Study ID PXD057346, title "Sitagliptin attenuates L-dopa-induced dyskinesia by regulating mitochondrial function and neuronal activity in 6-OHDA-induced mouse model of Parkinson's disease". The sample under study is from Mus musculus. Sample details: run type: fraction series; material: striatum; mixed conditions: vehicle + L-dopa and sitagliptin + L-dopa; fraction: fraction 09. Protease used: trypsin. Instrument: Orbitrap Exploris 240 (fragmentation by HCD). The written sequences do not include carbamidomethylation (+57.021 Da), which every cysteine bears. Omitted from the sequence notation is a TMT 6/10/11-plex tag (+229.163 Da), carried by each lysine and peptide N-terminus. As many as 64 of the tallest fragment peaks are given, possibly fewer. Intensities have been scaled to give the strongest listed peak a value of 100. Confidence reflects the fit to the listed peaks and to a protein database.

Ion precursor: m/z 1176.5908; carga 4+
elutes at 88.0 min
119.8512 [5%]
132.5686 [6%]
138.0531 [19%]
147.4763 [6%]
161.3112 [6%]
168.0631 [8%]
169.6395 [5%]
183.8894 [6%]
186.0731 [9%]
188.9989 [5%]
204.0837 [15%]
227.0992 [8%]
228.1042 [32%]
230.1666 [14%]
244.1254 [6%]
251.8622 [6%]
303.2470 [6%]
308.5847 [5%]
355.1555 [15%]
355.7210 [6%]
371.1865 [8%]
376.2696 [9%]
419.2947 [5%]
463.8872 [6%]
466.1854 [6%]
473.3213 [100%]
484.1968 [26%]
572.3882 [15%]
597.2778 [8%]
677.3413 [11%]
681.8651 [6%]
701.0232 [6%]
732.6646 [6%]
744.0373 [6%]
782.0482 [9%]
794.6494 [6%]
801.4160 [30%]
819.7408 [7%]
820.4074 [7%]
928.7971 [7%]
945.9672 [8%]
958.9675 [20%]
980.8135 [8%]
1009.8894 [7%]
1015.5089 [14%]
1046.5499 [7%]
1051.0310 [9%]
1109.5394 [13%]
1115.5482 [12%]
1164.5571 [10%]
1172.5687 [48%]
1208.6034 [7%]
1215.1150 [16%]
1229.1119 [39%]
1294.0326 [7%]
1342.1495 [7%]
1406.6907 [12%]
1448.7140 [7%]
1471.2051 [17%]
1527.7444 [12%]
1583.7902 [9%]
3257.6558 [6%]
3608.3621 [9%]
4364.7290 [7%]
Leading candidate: EKEERGEAVDEGEIAENLPEQ[Deamidated]EILIQSVCETM[Oxidation]VPK
Confidence: low, 50%
Next best: EKEERGEAVDEGEIAENLPEQEILIQSVCETM[Oxidation]VPK as its M+1 isotope (low, 40%)
Either deamidation, or the instrument picked a heavier isotope.
Source protein: Cytoplasmic dynein 1 heavy chain 1 (Dync1h1, Q9JHU4)
Protein positions: 2112-2146
Protein's organism: Mus musculus
Neutral mass: 4702.334 Da
Peak labels, assuming the first:
ion	m/z
y1	376.2696
y2	473.3213
y3	572.3882
y7	1109.5394
y8	1208.6034
b10^2	801.4160
b13^2	958.9675
b14^2	1015.5089
b14^3	677.3413
b15^2	1051.0310
b15^3	701.0232
b16^2	1115.5482
b16^3	744.0373
b17^2	1172.5687
b17^3	782.0482
b18^2	1229.1119
b18^3	819.7408
b20^2	1342.1495
b21^2	1406.6907
b22^2	1471.2051
b23^2	1527.7444
internal-PE	227.0992
internal-GEIA	371.1865
whole tag	230.1666